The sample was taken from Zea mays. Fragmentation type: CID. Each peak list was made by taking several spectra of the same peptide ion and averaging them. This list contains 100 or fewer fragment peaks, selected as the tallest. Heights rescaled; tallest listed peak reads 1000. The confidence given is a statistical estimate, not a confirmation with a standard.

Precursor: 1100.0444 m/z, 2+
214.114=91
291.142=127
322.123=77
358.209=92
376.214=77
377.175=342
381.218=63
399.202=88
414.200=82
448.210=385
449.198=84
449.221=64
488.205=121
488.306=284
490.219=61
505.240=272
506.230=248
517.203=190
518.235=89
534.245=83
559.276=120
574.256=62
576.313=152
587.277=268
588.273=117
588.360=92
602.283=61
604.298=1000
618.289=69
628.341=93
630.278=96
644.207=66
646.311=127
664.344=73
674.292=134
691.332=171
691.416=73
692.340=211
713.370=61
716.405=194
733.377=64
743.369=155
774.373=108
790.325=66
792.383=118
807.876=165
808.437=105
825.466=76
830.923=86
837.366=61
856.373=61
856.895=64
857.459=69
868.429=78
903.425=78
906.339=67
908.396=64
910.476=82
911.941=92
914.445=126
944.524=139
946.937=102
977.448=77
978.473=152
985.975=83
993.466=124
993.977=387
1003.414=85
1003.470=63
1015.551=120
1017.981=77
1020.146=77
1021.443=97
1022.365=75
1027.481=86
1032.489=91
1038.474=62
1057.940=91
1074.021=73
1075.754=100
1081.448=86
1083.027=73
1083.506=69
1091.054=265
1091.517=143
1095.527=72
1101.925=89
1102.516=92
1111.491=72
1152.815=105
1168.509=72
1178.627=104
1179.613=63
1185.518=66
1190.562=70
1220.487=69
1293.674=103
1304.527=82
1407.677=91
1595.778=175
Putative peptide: VNYAGVSTNN[+0.9840]YALDEVLEVK, probability 85% or VNYAGVSTN[+0.9840]NYALDEVLEVK, probability 15%
Modifications: deamidation on N10
Elemental formula: C97H151N23O35
Share of listed intensity explained: 46%
Bond coverage: 13 of 19
Order not shown by the fragments: V1-N2, L13-D14, E15-V16, L17-K20
Fragment matches for the first candidate: 214.11 (b2) | 377.18 (b3) | 448.21 (b4) | 449.22 (b4 isotope) | 488.21 (b5-NH3) | 488.31 (y4) | 505.24 (b5) | 576.31 (a6) | 587.28 (b6-NH3) | 588.27 (b6-NH3 isotope) | 604.30 (b6) | 674.29 (b7-NH3) | 691.33 (b7) | 716.41 (y6) | 774.37 (b8-H2O) | 792.38 (b8) | 903.43 (y17-NH3++) | 911.94 (y17++) | 944.52 (y8) | 993.47 (y18++) | 1003.41 (b10-H2O) | 1015.55 (y9) | 1021.44 (b10) | 1091.05 (parent-H2O++) | 1091.52 (parent-NH3++) | 1178.63 (y10) | 1179.61 (y10 isotope) | 1293.67 (y11) | 1407.68 (y12) | 1595.78 (y14)